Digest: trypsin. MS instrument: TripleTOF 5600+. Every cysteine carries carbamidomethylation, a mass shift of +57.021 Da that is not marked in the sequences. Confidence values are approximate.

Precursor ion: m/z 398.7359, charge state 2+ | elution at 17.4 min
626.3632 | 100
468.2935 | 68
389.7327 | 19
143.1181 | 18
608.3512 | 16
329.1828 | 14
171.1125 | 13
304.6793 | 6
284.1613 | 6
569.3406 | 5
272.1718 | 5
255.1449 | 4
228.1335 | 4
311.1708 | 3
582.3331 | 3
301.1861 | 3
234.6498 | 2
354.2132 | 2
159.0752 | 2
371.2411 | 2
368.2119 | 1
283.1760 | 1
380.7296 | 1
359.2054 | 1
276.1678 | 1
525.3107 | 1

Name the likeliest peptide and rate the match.
- AVGTPVPR	99%

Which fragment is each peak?
* 272.17 = y2
* 371.24 = y3
* 468.29 = y4
* 234.65 = y4++
* 569.34 = y5
* 626.36 = y6
* 171.11 = b2
* 228.13 = b3
* 329.18 = b4
* 255.14 = y2-NH3
* 354.21 = y3-NH3
* 276.17 = y5-H2O++
* 608.35 = y6-H2O
* 304.68 = y6-H2O++
* 311.17 = b4-H2O
* 143.12 = a2
* 301.19 = a4
* 389.73 = p-H2O++
* 159.08 = int. GT

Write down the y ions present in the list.
y2, y3, y4, y5 and y6.

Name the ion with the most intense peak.
The signal at m/z 626.3632 is annotated y6: the last 6 residues (GTPVPR), charge 1+.